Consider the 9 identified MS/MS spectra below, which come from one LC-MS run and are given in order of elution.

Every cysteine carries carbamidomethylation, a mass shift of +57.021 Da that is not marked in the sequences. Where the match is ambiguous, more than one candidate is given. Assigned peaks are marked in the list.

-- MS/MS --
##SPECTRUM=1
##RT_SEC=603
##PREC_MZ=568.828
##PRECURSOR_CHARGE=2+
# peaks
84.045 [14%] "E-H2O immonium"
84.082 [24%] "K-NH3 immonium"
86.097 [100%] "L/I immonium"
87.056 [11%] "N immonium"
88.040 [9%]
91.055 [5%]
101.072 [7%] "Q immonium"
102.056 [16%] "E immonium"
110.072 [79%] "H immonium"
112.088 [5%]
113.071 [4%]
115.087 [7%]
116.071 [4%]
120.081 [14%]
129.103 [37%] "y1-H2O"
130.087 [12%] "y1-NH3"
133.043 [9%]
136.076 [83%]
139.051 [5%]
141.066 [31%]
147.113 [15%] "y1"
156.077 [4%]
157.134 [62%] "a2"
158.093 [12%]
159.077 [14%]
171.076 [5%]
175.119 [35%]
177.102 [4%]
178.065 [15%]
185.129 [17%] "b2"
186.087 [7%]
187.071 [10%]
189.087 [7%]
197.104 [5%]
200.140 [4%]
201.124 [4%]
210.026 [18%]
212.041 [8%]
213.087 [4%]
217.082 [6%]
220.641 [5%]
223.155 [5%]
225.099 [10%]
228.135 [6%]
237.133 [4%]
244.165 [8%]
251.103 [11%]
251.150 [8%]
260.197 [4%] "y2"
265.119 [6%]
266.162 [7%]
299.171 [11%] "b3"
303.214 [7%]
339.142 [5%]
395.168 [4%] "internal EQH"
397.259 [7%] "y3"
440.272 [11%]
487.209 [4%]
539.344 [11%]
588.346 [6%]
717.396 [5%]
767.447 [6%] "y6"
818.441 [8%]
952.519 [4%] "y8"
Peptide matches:
  AINALEQHIK [99%]
Matched intensity: 48% | Cleavages seen: 6 of 9

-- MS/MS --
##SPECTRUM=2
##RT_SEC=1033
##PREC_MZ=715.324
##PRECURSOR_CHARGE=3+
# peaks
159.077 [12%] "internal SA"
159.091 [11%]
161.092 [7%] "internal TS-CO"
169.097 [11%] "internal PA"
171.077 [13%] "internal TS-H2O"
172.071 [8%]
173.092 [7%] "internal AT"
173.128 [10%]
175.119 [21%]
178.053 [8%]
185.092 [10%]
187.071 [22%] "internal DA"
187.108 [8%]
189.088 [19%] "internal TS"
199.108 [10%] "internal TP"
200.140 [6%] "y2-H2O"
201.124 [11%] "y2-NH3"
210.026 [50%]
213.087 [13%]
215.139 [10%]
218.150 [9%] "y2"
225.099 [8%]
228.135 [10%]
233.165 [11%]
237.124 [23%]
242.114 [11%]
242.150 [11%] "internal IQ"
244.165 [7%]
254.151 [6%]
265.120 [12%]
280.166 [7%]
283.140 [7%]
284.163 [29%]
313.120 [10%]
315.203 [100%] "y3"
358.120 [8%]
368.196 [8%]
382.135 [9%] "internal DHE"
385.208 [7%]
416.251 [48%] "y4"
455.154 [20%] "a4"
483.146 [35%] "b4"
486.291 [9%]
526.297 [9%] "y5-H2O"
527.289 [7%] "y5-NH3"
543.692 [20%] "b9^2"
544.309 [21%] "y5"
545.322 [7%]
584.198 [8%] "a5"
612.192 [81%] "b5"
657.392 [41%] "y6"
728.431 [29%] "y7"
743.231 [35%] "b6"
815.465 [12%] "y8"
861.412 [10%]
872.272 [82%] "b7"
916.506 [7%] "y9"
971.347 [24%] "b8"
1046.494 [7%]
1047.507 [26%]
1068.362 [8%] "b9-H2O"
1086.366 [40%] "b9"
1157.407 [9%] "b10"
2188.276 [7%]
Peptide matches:
  DDDHEMEVDAATSAIQTPAK [99%]
Matched intensity: 67% | Cleavages seen: 15 of 19 | Organism: Glycine max

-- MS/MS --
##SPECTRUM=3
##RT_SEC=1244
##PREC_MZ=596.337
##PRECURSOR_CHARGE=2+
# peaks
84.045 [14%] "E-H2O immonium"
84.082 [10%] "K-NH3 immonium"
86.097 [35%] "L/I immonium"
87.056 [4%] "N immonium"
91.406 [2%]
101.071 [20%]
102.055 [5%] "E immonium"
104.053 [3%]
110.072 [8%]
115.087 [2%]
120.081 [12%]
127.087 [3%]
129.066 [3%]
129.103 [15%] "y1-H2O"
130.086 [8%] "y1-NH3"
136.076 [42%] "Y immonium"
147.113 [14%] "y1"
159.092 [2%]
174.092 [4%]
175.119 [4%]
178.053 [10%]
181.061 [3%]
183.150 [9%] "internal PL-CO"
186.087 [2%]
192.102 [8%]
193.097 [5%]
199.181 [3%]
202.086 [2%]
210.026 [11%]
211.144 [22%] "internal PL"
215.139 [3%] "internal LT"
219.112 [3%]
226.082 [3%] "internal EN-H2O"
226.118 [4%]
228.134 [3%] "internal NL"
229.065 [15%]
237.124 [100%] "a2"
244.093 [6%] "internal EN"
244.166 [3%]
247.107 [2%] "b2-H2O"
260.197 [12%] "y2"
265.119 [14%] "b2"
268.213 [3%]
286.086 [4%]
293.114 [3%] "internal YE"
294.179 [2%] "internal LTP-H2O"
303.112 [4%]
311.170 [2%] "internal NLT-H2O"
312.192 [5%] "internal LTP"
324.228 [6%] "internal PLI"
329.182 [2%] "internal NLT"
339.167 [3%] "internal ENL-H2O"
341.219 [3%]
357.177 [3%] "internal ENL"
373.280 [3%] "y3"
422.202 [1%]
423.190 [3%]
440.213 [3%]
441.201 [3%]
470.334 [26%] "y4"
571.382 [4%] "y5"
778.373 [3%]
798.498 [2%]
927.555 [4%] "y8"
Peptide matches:
  TYENLTPLIK [99%]
Matched intensity: 71% | Cleavages seen: 6 of 9 | Organism: Glycine max

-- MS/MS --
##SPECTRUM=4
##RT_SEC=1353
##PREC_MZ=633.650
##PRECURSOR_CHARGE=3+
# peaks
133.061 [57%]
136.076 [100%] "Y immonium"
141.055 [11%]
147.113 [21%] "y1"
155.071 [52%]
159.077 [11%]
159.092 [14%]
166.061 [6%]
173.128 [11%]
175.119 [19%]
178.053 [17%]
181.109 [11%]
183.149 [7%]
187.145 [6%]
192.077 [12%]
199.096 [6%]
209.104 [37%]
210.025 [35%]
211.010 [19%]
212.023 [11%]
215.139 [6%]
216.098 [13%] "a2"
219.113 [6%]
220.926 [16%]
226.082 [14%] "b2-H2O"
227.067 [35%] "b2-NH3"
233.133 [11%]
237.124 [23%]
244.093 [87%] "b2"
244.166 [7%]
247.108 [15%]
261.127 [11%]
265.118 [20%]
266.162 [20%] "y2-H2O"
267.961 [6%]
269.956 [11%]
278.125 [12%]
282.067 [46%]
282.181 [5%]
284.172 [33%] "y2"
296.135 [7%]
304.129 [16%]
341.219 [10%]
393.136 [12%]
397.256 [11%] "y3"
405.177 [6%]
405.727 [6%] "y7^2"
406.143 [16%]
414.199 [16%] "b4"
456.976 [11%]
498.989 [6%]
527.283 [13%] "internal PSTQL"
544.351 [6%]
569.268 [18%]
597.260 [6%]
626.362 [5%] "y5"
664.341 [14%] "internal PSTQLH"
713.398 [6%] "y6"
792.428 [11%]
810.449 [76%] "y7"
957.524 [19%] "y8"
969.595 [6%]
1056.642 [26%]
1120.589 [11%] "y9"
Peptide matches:
  DQIGTYTYFPSTQLHK [99%]
Matched intensity: 42% | Cleavages seen: 10 of 15

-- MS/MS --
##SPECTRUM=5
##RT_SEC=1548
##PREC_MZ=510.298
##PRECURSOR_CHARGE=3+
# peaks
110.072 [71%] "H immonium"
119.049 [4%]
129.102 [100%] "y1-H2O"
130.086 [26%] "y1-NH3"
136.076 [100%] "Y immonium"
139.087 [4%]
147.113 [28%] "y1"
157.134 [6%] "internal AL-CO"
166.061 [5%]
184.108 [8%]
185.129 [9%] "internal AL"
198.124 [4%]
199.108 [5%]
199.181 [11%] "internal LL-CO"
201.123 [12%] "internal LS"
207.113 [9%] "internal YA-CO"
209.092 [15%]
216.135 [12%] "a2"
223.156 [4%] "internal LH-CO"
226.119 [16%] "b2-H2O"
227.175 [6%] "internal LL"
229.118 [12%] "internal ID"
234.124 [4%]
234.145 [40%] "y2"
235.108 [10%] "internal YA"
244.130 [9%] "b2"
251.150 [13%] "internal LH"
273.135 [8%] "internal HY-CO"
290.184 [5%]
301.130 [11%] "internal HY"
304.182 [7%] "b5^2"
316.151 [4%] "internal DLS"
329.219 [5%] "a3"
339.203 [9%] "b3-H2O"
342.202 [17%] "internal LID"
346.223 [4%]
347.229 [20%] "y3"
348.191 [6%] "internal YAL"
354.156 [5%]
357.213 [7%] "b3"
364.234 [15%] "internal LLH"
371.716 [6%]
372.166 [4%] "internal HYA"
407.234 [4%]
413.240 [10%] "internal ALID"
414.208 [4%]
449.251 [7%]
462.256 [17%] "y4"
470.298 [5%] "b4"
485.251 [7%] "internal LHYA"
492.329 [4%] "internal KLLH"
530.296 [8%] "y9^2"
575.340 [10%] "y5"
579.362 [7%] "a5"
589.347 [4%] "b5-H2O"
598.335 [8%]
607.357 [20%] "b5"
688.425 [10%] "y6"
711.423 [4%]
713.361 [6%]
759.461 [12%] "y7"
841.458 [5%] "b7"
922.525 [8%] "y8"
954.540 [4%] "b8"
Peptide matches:
  DKLLHYALIDLSK [99%]
Matched intensity: 88% | Cleavages seen: 11 of 12

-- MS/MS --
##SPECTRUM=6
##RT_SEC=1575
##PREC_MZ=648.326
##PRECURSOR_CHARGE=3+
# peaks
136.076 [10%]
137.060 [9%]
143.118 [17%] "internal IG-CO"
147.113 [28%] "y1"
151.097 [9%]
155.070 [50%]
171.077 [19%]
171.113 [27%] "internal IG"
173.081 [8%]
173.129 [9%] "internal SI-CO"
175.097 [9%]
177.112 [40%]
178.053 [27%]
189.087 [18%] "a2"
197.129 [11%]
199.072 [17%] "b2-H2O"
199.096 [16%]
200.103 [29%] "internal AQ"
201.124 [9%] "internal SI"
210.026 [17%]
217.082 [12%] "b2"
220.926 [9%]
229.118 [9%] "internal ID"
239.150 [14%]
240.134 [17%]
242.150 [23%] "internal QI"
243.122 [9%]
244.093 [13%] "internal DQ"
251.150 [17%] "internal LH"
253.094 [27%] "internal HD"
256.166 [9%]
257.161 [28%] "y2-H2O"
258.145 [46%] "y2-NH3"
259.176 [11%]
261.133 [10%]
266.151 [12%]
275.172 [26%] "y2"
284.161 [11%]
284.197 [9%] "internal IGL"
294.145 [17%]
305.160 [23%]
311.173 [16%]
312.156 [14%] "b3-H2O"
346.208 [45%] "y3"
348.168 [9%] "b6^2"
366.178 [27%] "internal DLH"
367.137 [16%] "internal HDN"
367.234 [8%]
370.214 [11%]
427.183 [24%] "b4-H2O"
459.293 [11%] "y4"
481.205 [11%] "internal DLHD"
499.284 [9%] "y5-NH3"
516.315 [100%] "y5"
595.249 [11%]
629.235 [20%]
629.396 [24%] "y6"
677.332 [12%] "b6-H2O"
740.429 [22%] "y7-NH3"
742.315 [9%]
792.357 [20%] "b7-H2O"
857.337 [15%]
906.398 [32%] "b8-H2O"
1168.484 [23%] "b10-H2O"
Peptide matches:
  ESIDLHDNFDQIGLAQK [99%]
Matched intensity: 63% | Cleavages seen: 8 of 16

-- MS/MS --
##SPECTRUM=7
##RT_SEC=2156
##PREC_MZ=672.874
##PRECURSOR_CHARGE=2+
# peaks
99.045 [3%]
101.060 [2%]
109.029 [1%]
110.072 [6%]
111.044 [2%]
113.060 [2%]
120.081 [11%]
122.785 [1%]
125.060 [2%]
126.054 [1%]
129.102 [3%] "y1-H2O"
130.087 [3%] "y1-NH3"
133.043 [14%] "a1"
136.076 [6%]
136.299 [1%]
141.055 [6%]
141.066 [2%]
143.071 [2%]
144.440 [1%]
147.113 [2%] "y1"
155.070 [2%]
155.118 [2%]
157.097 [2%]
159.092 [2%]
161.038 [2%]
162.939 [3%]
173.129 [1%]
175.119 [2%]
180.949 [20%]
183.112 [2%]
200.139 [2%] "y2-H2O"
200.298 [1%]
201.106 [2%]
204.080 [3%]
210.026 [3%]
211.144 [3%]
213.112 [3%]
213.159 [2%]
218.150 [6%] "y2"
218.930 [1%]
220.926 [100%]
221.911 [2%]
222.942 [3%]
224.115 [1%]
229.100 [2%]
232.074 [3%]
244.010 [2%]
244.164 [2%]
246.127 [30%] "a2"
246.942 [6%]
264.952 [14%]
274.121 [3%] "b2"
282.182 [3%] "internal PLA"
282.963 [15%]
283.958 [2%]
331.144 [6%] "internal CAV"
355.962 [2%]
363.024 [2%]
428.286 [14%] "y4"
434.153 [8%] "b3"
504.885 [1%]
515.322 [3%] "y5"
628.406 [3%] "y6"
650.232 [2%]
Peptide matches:
  CLCAVLLSPLAK [99%]
Matched intensity: 27% | Cleavages seen: 7 of 11

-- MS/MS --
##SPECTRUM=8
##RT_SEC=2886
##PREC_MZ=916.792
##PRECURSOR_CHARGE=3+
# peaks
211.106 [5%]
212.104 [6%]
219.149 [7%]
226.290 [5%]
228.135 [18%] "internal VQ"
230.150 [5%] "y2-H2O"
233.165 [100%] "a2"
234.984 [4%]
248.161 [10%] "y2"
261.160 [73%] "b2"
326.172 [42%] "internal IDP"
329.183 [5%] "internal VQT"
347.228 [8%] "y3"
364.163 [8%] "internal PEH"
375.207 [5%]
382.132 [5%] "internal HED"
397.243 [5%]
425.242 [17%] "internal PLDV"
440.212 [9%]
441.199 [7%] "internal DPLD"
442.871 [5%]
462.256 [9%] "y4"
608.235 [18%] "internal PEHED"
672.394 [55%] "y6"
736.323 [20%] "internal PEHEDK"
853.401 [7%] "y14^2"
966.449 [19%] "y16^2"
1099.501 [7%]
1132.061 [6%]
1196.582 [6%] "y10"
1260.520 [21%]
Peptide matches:
  LFVQTIDPEHEDKFDFDPLDVTK [90%]
Matched intensity: 84% | Cleavages seen: 8 of 22

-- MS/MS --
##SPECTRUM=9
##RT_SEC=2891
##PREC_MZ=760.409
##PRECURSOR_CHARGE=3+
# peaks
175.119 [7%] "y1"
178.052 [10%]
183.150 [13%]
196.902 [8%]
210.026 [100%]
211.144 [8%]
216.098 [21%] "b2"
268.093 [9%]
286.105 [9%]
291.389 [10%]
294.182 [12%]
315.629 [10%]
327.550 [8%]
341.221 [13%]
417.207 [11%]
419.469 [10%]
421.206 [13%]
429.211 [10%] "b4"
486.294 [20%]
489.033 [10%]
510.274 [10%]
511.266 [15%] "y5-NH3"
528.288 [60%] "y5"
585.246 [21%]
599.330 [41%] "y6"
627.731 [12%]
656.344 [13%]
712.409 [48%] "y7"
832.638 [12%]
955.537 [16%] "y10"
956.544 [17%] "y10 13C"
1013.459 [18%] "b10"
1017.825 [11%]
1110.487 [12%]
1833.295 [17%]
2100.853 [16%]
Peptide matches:
  TNVNPSEVGDIVVGSVLAPGAQR [90%]
Matched intensity: 39% | Cleavages seen: 8 of 22

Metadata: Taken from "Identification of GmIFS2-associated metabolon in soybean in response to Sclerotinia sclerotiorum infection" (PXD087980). The sample was prepared from Glycine max. The sample: strain: Williams 82; material: stem; genotype: GmIFS2-YFP transgenic; treatment: Sclerotinia sclerotiorum infection; extract: anti-GFP co-immunoprecipitation. Protein digestion was performed with trypsin. Acquired on Q Exactive.